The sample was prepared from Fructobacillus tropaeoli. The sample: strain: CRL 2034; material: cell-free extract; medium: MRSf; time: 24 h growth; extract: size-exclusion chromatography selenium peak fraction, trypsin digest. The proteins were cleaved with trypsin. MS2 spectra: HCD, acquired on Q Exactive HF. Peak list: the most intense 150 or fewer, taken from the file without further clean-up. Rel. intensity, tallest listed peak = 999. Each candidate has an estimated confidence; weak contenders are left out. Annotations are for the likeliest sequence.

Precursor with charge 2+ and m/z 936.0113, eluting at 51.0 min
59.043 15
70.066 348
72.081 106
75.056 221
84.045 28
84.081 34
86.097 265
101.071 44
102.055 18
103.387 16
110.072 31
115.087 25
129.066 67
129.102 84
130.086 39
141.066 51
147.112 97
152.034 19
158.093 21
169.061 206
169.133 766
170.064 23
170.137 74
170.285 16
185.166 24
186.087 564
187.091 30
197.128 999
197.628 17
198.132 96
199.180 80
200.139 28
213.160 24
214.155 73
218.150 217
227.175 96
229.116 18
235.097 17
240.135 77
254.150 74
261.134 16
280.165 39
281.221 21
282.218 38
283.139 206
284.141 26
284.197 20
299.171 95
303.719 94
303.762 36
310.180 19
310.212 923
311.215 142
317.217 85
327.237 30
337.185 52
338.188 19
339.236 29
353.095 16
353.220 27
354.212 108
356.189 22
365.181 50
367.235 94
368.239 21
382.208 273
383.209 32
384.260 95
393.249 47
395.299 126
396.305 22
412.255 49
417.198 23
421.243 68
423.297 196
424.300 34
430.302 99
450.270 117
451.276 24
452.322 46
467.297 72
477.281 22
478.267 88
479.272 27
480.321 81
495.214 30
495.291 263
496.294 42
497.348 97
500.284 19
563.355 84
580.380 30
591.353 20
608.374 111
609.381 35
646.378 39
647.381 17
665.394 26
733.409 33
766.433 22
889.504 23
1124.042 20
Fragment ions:
| m/z | ion |
|---|---|
| 70.066 | P immonium |
| 72.081 | V immonium |
| 84.045 | E-18 immonium |
| 84.081 | K-17 immonium |
| 86.097 | L/I immonium |
| 101.071 | Q immonium |
| 102.055 | E immonium |
| 129.102 | y1-18 |
| 130.086 | y1-17 |
| 147.112 | y1 |
| 158.093 | a2 |
| 169.061 | b2-17 |
| 170.064 | b2-17 isotope |
| 186.087 | b2 |
| 187.091 | b2 isotope |
| 200.139 | y2-18 |
| 218.150 | y2 |
| 283.139 | b3 |
| 284.141 | b3 isotope |
| 284.197 | internal LLG |
| 310.212 | internal PVL |
| 311.215 | internal PVL isotope |
| 317.217 | y3 |
| 354.212 | a4 |
| 365.181 | b4-17 |
| 382.208 | b4 |
| 383.209 | b4 isotope |
| 417.198 | internal SSEL |
| 423.297 | internal PVLL |
| 424.300 | internal PVLL isotope |
| 430.302 | y4 |
| 467.297 | a5 |
| 477.281 | b5-18 |
| 478.267 | b5-17 |
| 479.272 | b5-17 isotope |
| 480.321 | internal PVLLG |
| 495.291 | b5 |
| 496.294 | b5 isotope |
| 580.380 | a6 |
| 591.353 | b6-17 |
| 608.374 | b6 |
| 609.381 | b6 isotope |
| 646.378 | y6 |
| 647.381 | y6 isotope |
| 665.394 | b7 |
| 733.409 | y7 |
Call: GQPVLLGTGSVESSELVAK - secure, 99%
Formula: C81H139N21O29; Theoretical neutral mass: 1870.0048 Da; Share of listed intensity explained: 54%; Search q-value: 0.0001; Source protein: Protein translocase subunit SecA (secA, A0ABM9MYS3); Residues: 459-477; Order not fixed by the main ion series: G1-Q2, T8-E12, S14-E15